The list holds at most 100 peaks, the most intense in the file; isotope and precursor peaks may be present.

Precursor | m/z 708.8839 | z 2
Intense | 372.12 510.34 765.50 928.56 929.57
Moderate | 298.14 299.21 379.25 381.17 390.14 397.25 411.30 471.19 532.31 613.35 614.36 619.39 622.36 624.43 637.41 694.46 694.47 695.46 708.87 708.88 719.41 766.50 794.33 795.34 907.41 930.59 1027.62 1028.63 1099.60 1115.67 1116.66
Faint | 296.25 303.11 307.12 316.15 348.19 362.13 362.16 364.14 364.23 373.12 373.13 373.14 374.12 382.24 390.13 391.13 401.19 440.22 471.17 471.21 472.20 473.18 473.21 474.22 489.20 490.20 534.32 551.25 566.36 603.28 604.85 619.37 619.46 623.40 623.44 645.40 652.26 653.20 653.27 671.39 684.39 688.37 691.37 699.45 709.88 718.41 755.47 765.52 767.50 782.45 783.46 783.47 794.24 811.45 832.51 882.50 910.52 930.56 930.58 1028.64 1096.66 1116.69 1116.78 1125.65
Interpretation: [Acetyl]-MESVYAALLLHK
Match confidence: almost certain
Other candidates: -
Formula: C65H105N15O18S; Bond coverage: 8 of 11; Precursor neutral mass: 1415.753 Da; Order taken from the database: E2-S3, L10-K12
Peak labels: 928.56 is y8+; 929.57 is y8+ isotope; 765.50 is y7+; 372.12 is b3-H2O+; 510.34 is y4+; 397.25 is y3+; 390.14 is b3+; 471.19 is b4-H2O+; 1027.62 is y9+; 411.30 is int(ALLL); 766.50 is y7+ isotope; 694.46 is y6+; 794.33 is b7+; 622.36 is y11++; 907.41 is b8+; 1028.63 is y9+ isotope; 795.34 is b7+ isotope; 613.35 is y11-H2O++; 364.23 is int(LLH); 489.20 is b4+; 767.50 is y7+ 2nd isotope; 373.12 is b3-H2O+ isotope; 362.13 is a3+; 652.26 is b5+; 930.58 is y8+ 2nd isotope; 1096.66 is y10-H2O+

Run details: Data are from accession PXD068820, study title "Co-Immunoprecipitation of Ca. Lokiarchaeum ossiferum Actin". The sample material stems from Candidatus Lokiarchaeum ossiferum. Sample details: material: formaldehyde-crosslinked cell lysate; treatment: IgG beads (control); extract: immunoprecipitation, on-bead digest. Enzymatic digestion was performed using trypsin. Measurements were performed with timsTOF HT as the instrument.